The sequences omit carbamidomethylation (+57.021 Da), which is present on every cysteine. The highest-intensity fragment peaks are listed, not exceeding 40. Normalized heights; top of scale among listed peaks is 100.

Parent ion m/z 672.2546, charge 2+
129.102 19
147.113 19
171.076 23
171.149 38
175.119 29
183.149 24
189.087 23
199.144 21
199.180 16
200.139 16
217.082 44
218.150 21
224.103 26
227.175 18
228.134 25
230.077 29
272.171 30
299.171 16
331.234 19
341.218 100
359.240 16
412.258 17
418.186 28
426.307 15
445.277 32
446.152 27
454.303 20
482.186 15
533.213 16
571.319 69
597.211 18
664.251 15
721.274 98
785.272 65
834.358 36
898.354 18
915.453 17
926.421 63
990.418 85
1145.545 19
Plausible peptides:
1. TDNDLGMDM(ox)CR	near certain
Molecular formula: C49H82N16O22S3
Precursor error: -0.4 ppm
Precursor neutral mass: 1342.495 Da
Order taken from the database: T1-D2, N3-D4, G6-M7, M9-C10
Fragment assignments:
175.119  y1
189.087  a2
217.082  b2
418.186  y3-CH4SO
446.152  b4
482.186  y3
533.213  y4-CH4SO
597.211  y4
664.251  y5-CH4SO
721.274  y6-CH4SO
785.272  y6
834.358  y7-CH4SO
898.354  y7

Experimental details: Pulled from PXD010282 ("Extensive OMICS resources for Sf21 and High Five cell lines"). Species in the dataset: Spodoptera frugiperda and Trichoplusia ni. The sample: strain: Sf21; material: cells; extract: tryptic peptides, high pH reversed-phase prefractionated; method: MaxQuant Andromeda peak list, HCD FTMS. Digestion of the proteins employed trypsin. Fragment peaks have been charge-reduced to 1+ wherever their charge could be determined.